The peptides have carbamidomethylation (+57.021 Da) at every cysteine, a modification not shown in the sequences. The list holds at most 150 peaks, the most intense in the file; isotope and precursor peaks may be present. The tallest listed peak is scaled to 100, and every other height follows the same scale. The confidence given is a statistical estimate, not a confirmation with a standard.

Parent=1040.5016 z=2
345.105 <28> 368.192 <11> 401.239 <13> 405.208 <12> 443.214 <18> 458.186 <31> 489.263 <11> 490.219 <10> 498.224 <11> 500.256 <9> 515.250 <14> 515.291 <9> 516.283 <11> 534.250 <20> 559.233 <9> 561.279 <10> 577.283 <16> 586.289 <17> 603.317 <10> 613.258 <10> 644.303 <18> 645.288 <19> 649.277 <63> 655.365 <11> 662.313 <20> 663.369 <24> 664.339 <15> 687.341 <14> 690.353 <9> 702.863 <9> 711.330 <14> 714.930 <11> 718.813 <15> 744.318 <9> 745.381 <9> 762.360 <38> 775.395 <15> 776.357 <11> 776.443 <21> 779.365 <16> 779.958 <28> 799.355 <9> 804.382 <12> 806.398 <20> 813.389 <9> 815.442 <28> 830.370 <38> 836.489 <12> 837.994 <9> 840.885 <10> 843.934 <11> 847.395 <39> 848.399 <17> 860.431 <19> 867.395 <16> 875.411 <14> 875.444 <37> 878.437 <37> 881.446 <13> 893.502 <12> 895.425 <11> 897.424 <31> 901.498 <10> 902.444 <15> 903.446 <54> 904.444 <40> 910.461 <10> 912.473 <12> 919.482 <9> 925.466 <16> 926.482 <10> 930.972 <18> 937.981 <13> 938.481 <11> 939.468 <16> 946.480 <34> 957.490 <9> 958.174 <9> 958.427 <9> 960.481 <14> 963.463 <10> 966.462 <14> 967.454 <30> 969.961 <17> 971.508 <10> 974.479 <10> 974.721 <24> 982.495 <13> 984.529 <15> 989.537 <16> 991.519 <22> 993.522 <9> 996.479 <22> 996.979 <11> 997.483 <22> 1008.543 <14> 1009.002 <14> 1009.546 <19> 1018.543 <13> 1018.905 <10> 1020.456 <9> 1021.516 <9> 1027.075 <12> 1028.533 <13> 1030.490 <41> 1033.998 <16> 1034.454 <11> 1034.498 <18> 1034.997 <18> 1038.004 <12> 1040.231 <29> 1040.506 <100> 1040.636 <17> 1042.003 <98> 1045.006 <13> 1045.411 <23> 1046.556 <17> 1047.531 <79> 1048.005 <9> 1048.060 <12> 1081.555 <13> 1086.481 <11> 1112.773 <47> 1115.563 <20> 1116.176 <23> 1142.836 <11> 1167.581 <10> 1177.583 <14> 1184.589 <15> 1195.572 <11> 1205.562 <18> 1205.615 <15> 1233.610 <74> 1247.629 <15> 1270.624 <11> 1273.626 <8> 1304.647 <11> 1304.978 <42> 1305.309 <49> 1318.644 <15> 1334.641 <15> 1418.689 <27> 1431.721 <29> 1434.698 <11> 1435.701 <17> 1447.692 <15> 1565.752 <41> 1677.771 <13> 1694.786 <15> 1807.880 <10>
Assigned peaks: [(368.192, "b4-H2O"), (405.208, "y3"), (498.224, "b5-NH3"), (515.250, "b5"), (534.250, "y4"), (644.303, "b6-H2O"), (645.288, "b6-NH3"), (649.277, "y5"), (662.313, "b6"), (762.360, "y6"), (776.357, "b7"), (830.370, "b8-NH3"), (847.395, "b8"), (848.399, "b8 M+1"), (875.444, "y7"), (946.480, "y8"), (996.479, "y17-NH3++"), (996.979, "y17-NH3++ M+1"), (997.483, "y17-NH3++ M+2"), (1040.506, "p++"), (1047.531, "y9"), (1205.562, "b11"), (1233.610, "y10"), (1304.647, "y11"), (1318.644, "b12"), (1418.689, "y12"), (1431.721, "b13"), (1565.752, "y13"), (1677.771, "y14-NH3"), (1694.786, "y14"), (1807.880, "y15")]
Best candidate: ANSLEFNAWTALIDETER [confident, 99%]
Modified residues: none; Formula: C91H138N24O32; Monoisotopic mass: 2078.9909 Da; Precursor error: -1.1 ppm; Intensity explained: 31%; Cleavages seen: 13 of 17; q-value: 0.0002; Order not fixed by the main ion series: A1-S3, T16-R18

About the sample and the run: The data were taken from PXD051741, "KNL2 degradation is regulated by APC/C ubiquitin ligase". Taxon: Arabidopsis thaliana. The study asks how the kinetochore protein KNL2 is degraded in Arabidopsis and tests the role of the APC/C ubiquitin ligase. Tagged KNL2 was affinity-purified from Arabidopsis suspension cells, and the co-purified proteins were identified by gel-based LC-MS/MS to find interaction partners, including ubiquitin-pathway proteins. Experimental condition: extract: IgG bead affinity purification, in-gel tryptic digest. Protease used: trypsin. Note that the instrument was maXis.